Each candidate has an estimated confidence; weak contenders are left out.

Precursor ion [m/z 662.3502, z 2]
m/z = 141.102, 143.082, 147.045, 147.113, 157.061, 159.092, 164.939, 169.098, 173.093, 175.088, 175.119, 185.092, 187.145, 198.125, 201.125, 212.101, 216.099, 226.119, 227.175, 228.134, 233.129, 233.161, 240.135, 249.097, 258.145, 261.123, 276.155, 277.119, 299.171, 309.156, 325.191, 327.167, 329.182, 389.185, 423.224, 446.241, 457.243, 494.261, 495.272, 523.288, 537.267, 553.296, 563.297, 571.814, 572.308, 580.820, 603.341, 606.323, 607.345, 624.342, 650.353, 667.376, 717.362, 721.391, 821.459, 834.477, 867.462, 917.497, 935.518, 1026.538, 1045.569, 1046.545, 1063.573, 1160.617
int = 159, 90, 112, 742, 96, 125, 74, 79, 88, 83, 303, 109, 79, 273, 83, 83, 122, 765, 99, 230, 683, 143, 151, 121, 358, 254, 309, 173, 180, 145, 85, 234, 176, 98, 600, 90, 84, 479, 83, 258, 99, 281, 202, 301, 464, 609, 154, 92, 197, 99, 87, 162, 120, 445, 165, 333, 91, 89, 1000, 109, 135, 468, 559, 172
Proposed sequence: YPQTLNLAFEK - almost certain
Modifications: none | Calculated monoisotopic mass: 1322.6871 Da | Mass error: -0.9 ppm | Explained intensity: 73% | Source protein: Bifunctional purine biosynthesis protein PurH (purH, Q1LRB3) | Position in protein: 206-216 | Cleavage: one end was not made by the enzyme | Order taken from the database: none
Explained peaks: {"y1 +K": 147.113, "y2 +E": 276.155, "y3 +F": 423.224, "y4 +A": 494.261, "y5 +L": 607.345, "y6 +N": 721.391, "y7 +L": 834.477, "y8 +T": 935.518, "y9 +Q": 1063.573, "y10^2 +P": 580.820, "b2 +YP": 261.123, "b3 +Q": 389.185, "b6 +TLN": 717.362, "y2-H2O": 258.145, "y9-H2O": 1045.569, "y9-NH3": 1046.545, "y9-H2O^2": 523.288, "y10-H2O^2": 571.814, "y10-NH3^2": 572.308, "a2": 233.129, "PQ-CO internal": 198.125, "PQ internal": 226.119, "LN internal": 228.134, "FE internal": 277.119, "NLA internal": 299.171, "PQT-H2O internal": 309.156, "PQT internal": 327.167, "TLN internal": 329.182, "NLAF internal": 446.241, "QTLN internal": 457.243, "PQTLNL internal": 667.376}

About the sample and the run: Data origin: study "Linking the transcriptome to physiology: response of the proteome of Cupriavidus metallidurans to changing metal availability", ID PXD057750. The sample originates from Cupriavidus metallidurans CH34. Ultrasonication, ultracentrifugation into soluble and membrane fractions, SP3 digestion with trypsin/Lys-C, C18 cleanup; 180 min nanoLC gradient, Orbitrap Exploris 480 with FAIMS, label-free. Sample details: medium: Tris-buffered mineral salt medium with sodium gluconate. The peptides come from proteins digested with trypsin. Measured on Orbitrap Exploris 480 (HCD).